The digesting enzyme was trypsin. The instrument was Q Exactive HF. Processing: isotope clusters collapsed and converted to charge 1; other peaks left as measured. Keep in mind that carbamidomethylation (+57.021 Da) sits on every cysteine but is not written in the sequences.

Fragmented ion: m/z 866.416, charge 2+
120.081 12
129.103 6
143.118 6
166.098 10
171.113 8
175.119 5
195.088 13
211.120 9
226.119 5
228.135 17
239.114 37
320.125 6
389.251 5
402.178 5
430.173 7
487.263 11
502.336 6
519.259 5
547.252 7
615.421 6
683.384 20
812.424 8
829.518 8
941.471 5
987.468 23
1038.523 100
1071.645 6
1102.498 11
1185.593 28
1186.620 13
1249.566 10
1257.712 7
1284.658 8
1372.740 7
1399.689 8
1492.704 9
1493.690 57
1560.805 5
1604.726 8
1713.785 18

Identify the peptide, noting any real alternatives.
GAGFDVFPEEPVPAGSR [0.99]

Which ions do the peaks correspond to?
1038.523 y10, 1185.593 y11, 683.384 y7, 120.081 F immonium, 487.263 y5, 1399.689 y13, 1284.658 y12, 812.424 y8, 430.173 b5-H2O, 547.252 b6, 320.125 internal-GFD, 226.119 internal-PAG, 941.471 y9, 519.259 a6, 175.119 y1